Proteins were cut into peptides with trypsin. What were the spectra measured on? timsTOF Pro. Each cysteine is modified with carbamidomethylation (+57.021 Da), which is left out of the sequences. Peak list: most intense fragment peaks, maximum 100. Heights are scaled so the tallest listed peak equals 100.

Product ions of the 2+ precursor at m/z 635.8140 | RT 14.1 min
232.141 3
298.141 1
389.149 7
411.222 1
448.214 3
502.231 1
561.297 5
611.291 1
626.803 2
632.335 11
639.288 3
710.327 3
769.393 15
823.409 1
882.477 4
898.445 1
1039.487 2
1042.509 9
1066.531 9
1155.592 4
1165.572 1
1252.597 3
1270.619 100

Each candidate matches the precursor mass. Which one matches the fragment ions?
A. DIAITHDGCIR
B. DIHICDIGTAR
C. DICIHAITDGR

(C)
Match counts for b and y ions: 3 for A, 4 for B and 14 for C.

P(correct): 99%
Annotated peaks: precursor at 1270.62, y7 at 769.39, y6 at 632.34, y9 at 1042.51, b3 at 389.15, y5 at 561.30, y8 at 882.48, y10 at 1155.59, b5 at 639.29, y2 at 232.14, b6 at 710.33, y4 at 448.21, b9 at 1039.49, precursor-H2O 2+ at 626.80, b4 at 502.23, b7 at 823.41